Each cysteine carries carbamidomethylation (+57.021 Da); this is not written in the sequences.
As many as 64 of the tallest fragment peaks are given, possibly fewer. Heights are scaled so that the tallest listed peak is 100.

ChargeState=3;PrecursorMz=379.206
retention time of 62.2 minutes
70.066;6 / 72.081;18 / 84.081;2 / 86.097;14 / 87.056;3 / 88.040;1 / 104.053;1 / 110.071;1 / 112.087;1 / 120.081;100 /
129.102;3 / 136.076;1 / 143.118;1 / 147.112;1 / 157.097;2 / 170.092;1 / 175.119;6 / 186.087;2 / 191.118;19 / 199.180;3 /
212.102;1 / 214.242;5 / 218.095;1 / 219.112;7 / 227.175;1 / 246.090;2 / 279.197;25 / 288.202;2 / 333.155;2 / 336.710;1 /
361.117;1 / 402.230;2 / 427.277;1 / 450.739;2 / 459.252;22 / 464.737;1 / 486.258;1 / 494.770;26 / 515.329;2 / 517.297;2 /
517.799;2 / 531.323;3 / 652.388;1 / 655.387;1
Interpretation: FANMDIRLR, probability 99%
Modified residues: none
Calculated mass: 1134.5968 Da
Bond coverage: 7 of 8
Organism: Cryptococcus neoformans
Precursor neutral mass: 1134.596 Da
Matched peaks:
mz,ion
120.081,Imm-F
494.770,y8++
279.197,y4++
459.252,y7++
191.118,a2
86.097,Imm-L/I
219.112,b2
175.119,y1
87.056,Imm-N
246.090,internal-NM
186.087,internal-AN
402.230,y6++
450.739,y7-NH3++
333.155,b3
288.202,y2
104.053,Imm-M
218.095,internal-NM-CO
427.277,y3-NH3
361.117,internal-NMD
88.040,Imm-D
112.087,Imm-R-NH3
655.387,y5-NH3
336.710,y5++
486.258,y8-NH3++

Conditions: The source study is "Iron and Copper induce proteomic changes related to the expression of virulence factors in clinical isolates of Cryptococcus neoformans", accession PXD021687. The origin of the sample is Cryptococcus neoformans VNI. The study asks how combined iron and copper exposure changes the cytoplasmic proteome of two clinical isolates of Cryptococcus neoformans var. grubii VNI with high and low pathogenicity. Each isolate was grown in minimal medium with or without 50 µM iron plus 500 µM copper, in four biological replicates, and the conditions were compared by label-free quantitative proteomics. The sample: strain: clinical isolate 2807 (VNI); material: cytoplasmic protein extract of yeast cells; medium: minimal medium. The peptides result from digestion with trypsin. Source instrument: Q Exactive HF.